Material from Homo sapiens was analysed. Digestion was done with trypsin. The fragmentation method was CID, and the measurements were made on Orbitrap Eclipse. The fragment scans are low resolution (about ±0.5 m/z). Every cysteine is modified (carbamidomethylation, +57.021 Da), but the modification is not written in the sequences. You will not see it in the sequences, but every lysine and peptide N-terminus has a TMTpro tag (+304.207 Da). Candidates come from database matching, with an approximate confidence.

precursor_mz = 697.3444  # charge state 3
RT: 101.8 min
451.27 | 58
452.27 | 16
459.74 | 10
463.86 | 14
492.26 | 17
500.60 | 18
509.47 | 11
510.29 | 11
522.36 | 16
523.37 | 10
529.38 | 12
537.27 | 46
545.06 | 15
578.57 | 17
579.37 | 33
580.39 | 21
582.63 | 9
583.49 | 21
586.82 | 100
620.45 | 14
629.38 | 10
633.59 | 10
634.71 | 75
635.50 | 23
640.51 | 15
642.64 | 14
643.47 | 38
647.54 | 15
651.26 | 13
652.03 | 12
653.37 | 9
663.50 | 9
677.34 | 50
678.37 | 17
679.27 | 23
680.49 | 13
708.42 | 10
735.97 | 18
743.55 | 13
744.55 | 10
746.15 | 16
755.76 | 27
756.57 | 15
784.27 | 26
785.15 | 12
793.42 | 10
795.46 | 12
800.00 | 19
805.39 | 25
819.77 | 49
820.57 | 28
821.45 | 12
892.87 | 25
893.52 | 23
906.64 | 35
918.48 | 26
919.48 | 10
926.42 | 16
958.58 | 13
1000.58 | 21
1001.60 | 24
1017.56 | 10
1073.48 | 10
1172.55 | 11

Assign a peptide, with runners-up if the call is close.
#1 IDDM[Oxidation]MFVLQGQWMR: fairly high
#2 IDDMM[Oxidation]FVLQGQWMR: very low

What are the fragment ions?
492.26 (y3+) | 677.34 (y5+) | 805.39 (y6+) | 918.48 (y7+) | 459.74 (y7++) | 1017.56 (y8+) | 509.47 (y8++) | 795.46 (b4+) | 926.42 (b5+) | 1073.48 (b6+) | 537.27 (b6++) | 1172.55 (b7+) | 586.82 (b7++) | 643.47 (b8++) | 735.97 (b10++) | 800.00 (b11++) | 892.87 (b12++) | 958.58 (b13++) | 620.45 (y4+ or a3+) | 678.37 (y5+ isotope) | 919.48 (y7+ isotope)

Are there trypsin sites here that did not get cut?
No.

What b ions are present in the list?
b4, b5, b6, b7, b8, b10, b11, b12 and b13.

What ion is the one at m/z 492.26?
The ion observed at m/z 492.26 is y3+. It represents the last 3 residues (WMR), charge 1+.

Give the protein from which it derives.
Cytochrome b-c1 complex subunit 1, mitochondrial (UQCRC1, P31930), residues 365 to 378.